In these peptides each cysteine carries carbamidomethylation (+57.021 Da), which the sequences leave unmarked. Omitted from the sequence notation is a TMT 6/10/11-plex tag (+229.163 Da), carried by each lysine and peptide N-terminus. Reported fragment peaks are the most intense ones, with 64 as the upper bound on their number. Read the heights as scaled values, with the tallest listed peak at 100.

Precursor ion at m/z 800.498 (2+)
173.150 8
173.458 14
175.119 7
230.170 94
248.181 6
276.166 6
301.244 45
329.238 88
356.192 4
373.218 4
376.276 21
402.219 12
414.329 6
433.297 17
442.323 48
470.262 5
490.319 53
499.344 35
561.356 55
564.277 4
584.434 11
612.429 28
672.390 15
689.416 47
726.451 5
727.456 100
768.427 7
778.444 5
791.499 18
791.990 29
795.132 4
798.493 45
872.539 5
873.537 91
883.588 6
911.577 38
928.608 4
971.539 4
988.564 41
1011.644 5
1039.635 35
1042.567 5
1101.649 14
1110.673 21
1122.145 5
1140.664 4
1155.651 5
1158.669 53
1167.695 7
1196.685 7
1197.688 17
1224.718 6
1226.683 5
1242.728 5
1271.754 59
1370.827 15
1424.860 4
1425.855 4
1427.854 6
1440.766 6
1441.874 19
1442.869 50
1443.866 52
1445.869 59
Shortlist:
1. VLGLDALQAGGK - 99%
Formula: C66[13C]8H128N16[15N]2O20; Calculated monoisotopic mass: 1598.9761 Da; Protein match: Doublecortin domain-containing protein 2C (DCDC2C, A8MYV0); Location: 72-83; Neutral mass: 1598.981 Da
Fragment annotation: 230.170 whole tag | 301.244 a1 | 329.238 b1 | 376.276 y1 | 414.329 a2 | 433.297 y2 | 442.323 b2 | 490.319 y3 | 499.344 b3 | 561.356 y4 | 584.434 a4 | 612.429 b4 | 672.390 y5-17 | 689.416 y5 | 727.456 b5 | 791.990 prec-17^2 | 798.493 b6 | 873.537 y7 | 883.588 a7 | 911.577 b7 | 971.539 y8-17 | 988.564 y8 | 1011.644 a8 | 1039.635 b8 | 1101.649 y9 | 1110.673 b9 | 1140.664 y10-18 | 1158.669 y10 | 1167.695 b10 | 1224.718 b11 | 1271.754 y11

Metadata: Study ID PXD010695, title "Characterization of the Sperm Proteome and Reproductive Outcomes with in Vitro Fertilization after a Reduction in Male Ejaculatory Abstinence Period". The biological source of the sample is Homo sapiens. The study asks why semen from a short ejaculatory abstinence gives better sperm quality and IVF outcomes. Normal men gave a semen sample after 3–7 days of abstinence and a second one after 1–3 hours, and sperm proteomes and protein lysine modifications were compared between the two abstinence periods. The sample: material: sperm from semen; clinical group: normal. Digested with trypsin. These are HCD spectra acquired on Orbitrap Fusion.